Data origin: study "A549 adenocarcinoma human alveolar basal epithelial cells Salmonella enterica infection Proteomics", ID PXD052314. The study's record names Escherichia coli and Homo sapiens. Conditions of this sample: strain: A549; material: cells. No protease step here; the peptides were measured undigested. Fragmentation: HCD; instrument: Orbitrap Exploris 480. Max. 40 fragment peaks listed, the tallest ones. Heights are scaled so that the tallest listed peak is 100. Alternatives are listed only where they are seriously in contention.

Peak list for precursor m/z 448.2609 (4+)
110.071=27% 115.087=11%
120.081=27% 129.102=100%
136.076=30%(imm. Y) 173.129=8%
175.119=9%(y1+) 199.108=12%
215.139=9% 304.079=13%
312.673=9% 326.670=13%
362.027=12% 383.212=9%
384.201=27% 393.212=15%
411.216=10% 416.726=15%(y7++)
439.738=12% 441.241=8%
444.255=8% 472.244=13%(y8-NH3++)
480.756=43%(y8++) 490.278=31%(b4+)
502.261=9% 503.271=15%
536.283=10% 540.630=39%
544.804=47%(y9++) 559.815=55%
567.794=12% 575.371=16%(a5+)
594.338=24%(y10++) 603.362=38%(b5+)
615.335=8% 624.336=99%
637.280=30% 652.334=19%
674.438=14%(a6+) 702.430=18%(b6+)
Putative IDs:
- RYIGIVKQAGLERMR	probable
Mods: none
Formula: C78H136N26O20S
Monoisotopic mass: 1789.0145 Da
Order not fixed by the main ion series: R1-G4, A9-M14